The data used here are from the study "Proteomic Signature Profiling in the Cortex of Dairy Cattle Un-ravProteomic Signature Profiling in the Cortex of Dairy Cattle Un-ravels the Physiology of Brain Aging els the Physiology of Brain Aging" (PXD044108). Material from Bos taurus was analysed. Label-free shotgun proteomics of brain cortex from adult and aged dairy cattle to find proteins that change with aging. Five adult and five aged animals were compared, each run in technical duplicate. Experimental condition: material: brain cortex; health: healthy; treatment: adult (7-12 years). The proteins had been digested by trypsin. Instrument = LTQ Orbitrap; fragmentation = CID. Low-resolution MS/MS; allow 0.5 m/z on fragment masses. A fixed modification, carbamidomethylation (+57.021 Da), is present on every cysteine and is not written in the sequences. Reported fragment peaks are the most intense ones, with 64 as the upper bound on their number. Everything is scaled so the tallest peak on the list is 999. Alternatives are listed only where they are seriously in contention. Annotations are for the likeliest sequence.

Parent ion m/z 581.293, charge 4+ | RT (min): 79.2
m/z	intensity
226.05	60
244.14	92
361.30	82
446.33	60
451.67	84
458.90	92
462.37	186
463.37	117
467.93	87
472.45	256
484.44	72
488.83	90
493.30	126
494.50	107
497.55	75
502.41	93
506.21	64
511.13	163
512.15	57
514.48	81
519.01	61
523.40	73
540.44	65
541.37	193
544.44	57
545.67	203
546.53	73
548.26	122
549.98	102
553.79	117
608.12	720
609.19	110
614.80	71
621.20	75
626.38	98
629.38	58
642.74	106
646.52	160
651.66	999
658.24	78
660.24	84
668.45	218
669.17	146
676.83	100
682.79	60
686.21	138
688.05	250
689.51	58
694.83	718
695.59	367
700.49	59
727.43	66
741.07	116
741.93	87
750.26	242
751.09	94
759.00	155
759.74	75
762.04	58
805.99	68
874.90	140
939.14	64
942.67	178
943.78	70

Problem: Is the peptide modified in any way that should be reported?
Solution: No modification to report.

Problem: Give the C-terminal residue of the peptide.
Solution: Arginine, i.e. R.

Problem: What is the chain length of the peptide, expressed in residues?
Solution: Number of residues: 21.

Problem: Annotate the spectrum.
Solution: {"y2": 361.30, "y3": 462.37, "y8": 942.67, "y11^2+": 608.12, "y12^2+": 651.66, "y13^2+": 694.83, "y14^2+": 759.00, "y17^2+": 939.14, "y18^3+": 660.24, "b2": 244.14, "b4": 446.33, "b6": 646.52, "b8^2+": 467.93, "b17^2+": 874.90, "b5-18": 541.37, "b6-17": 629.38, "y8 M+1": 943.78}

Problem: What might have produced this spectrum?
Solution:
1. DKTTLSCQSSGSKPAAQLTWR	very strong

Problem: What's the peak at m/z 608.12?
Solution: m/z 608.12 is y11^2+: the last 11 residues (GSKPAAQLTWR), charge 2+.

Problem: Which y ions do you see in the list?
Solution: y2, y3, y8, y11, y12, y13, y14, y17 and y18.

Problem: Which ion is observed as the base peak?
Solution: At m/z 651.66: y12^2+, corresponding to the last 12 residues (SGSKPAAQLTWR), charge 2+.

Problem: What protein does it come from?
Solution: Cell adhesion molecule 3 (CADM3, A0A3Q1M7P7), residues 183 to 203.